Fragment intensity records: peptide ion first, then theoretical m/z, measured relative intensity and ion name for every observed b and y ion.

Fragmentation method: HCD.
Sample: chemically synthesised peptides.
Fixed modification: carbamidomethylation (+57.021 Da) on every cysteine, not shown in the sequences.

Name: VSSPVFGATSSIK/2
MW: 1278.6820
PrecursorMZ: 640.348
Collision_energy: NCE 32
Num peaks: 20
147.113 8 y1
187.108 10 b2
260.197 3 y2
274.140 1 b3
347.229 4 y3
371.193 5 b4
405.721 2 y8²⁺
434.261 7 y4
455.256 1 y9²⁺
470.261 2 b5
503.782 52 y10²⁺
535.309 9 y5
547.298 12 y11²⁺
606.346 9 y6
663.367 52 y7
810.436 100 y8
909.504 19 y9
1006.557 33 y10
1093.589 12 y11
1180.621 9 y12

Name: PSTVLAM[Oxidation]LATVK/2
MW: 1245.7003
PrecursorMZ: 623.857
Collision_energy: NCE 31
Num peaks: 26
147.113 31 y1
185.092 49 b2
246.181 19 y2
286.140 47 b3
347.229 24 y3
375.215 1 y7²⁺
385.208 47 b4
418.266 16 y4
431.757 8 y8²⁺
481.291 3 y9²⁺
498.292 21 b5
531.350 12 y5
531.815 2 y10²⁺
569.329 8 b6
575.331 1 y11²⁺
678.385 23 y6
716.365 9 b7
749.423 79 y7
829.449 3 b8
862.507 100 y8
900.486 3 b9
961.575 30 y9
1001.534 6 b10
1062.623 35 y10
1100.602 2 b11
1149.655 32 y11

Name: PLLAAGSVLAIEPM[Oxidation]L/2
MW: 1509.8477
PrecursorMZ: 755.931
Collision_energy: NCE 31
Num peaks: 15
132.102 1 y1
211.144 6 b2
279.137 17 y2
324.228 5 b3
376.190 100 y3
395.265 6 b4
466.302 6 b5
505.233 4 y4
523.324 3 b6
610.356 5 b7
709.424 7 b8
822.508 9 b9
893.545 10 b10
1006.630 3 b11
1135.672 4 b12

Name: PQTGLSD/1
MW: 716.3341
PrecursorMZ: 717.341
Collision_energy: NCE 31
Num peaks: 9
221.077 20 y2
226.119 100 b2
327.166 49 b3
334.161 5 y3
384.188 40 b4
492.230 27 y5
497.272 26 b5
584.304 10 b6
620.289 5 y6

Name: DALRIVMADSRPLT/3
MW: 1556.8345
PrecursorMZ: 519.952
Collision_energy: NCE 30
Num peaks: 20
120.066 40 y1
187.071 19 b2
285.174 7 b5²⁺
330.202 6 y3
334.708 12 b6²⁺
456.257 32 b4
486.303 8 y4
569.341 74 b5
573.336 89 y5
614.827 8 b11²⁺
629.850 16 y11²⁺
668.409 100 b6
686.392 57 y12²⁺
688.362 86 y6
719.895 23 b13²⁺
721.911 4 y13²⁺
759.400 95 y7
799.449 51 b7
870.487 6 b8
890.440 52 y8

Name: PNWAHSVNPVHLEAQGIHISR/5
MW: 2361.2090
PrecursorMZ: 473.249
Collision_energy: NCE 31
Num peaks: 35
175.119 31 y1
212.103 21 b2
256.651 53 y4²⁺
262.151 29 y2
303.643 20 b5²⁺
347.159 9 b6²⁺
375.235 64 y3
398.182 18 b3
420.898 46 y11³⁺
441.251 21 y8²⁺
453.714 75 b8²⁺
469.219 8 b4
486.272 19 y13³⁺
494.581 5 b13³⁺
502.241 20 b9²⁺
505.773 21 y9²⁺
512.294 84 y4
524.286 7 y14³⁺
562.315 22 y10²⁺
586.320 6 y16³⁺
620.305 7 b11²⁺
625.378 7 y5
630.844 100 y11²⁺
632.006 7 y17³⁺
682.399 36 y6
728.905 19 y13²⁺
785.926 6 y14²⁺
810.458 7 y7
869.426 6 b16²⁺
881.495 34 y8
906.422 24 b8
1010.538 49 y9
1102.543 6 b10
1123.622 29 y10
1260.681 6 y11

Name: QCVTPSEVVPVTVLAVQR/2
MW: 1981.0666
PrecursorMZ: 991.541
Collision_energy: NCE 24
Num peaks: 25
175.119 4 y1
289.096 24 b2
303.178 6 y2
388.165 31 b3
402.246 5 y3
473.283 7 y4
489.213 55 b4
586.367 10 y5
673.297 2 b6
685.436 3 y6
747.438 17 y14²⁺
786.483 6 y7
797.962 11 y15²⁺
802.340 6 b7
901.408 12 b8
982.604 78 y9
1000.477 23 b9
1081.673 36 y10
1180.741 19 y11
1196.598 2 b11
1309.784 7 y12
1396.816 5 y13
1493.869 100 y14
1594.916 25 y15
1693.985 9 y16

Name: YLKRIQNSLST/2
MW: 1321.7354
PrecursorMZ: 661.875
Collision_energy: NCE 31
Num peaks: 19
120.066 29 y1
207.098 65 y2
277.155 35 b2
320.182 6 y3
401.750 6 b6²⁺
458.772 20 b7²⁺
502.288 100 b8²⁺
523.801 16 y9²⁺
558.830 75 b9²⁺
561.351 27 b4
580.343 16 y10²⁺
602.346 53 b10²⁺
674.435 20 b5
802.493 51 b6
916.536 39 b7
918.500 20 y8
1003.568 45 b8
1046.595 43 y9
1116.652 61 b9

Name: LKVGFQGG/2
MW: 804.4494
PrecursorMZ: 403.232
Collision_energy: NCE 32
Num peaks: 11
133.061 100 y2
242.186 47 b2
261.119 26 y3
341.255 22 b3
398.276 24 b4
408.188 6 y4
465.209 4 y5
545.345 19 b5
564.278 6 y6
673.403 5 b6
692.373 72 y7

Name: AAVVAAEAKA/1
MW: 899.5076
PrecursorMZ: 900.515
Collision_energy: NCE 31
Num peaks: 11
218.150 29 y2
242.150 100 b3
289.187 26 y3
341.218 71 b4
412.255 82 b5
418.230 32 y4
483.293 100 b6
489.267 46 y5
560.304 35 y6
612.335 98 b7
683.372 28 b8

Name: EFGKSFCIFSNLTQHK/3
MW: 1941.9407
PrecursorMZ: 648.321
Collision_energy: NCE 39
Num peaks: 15
147.113 69 y1
277.118 10 b2
284.172 100 y2
412.230 20 y3
462.235 11 b4
513.278 57 y4
549.267 9 b5
626.362 26 y5
740.405 27 y6
827.437 57 y7
856.366 17 b7
969.450 6 b8
974.505 37 y8
1087.589 6 y9
1247.620 5 y10

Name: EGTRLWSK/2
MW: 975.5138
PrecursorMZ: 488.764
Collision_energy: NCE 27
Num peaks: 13
147.113 73 y1
187.071 5 b2
234.145 80 y2
372.195 7 b6²⁺
420.224 15 y3
424.243 100 y7²⁺
444.220 12 b4
533.308 12 y4
557.304 15 b5
743.383 83 b6
790.457 7 y6
830.416 88 b7
847.478 12 y7

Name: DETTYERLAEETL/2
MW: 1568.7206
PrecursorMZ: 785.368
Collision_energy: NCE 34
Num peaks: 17
132.102 37 y1
233.150 86 y2
245.077 100 b2
346.124 18 b3
362.192 4 y3
447.172 3 b4
448.193 3 b7²⁺
831.457 21 y7
895.379 24 b7
960.500 30 y8
1008.463 15 b8
1079.500 34 b9
1123.563 38 y9
1208.543 37 b10
1224.611 27 y10
1325.658 16 y11
1337.586 27 b11